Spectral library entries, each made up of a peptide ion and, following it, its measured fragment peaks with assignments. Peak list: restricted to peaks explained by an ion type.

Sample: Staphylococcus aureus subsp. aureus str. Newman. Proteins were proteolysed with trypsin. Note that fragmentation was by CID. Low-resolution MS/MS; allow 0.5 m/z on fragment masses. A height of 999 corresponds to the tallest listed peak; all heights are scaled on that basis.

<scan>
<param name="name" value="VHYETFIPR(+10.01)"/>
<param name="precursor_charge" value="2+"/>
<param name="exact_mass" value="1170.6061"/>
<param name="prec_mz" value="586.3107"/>
<m_z>209.12 237.10 282.15 395.26 400.19 529.32 536.74 542.35 577.18 630.43 631.46 643.41 759.44 772.43 777.37 872.51 890.49 935.55 936.59</m_z>
<abundance>22 264 68 32 140 59 411 65 327 45 18 115 32 247 53 75 85 999 31</abundance>
<ann>"a2" "b2" "y2" "y3" "b3" "b4" "y8^2" "y4" "precursor-18^2" "b5" "b5 M+1" "y5" "b6-18" "y6" "b6" "b7-18" "b7" "y7" "y7 M+1"</ann>
</scan>
ID confidence: 0.99

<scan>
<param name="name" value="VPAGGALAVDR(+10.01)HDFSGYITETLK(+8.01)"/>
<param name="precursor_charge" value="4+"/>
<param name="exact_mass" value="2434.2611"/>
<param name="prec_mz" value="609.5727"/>
<m_z>498.28 599.37 712.46 713.49 747.17 779.68 862.29 875.57 932.53 935.66</m_z>
<abundance>54 311 219 80 858 999 235 49 112 55</abundance>
<ann>"y4" "y5" "y6" "y6 M+1" "y21^3" "y22^3" "b17^2" "y7" "y8" "y16^2"</ann>
</scan>
ID confidence: 0.99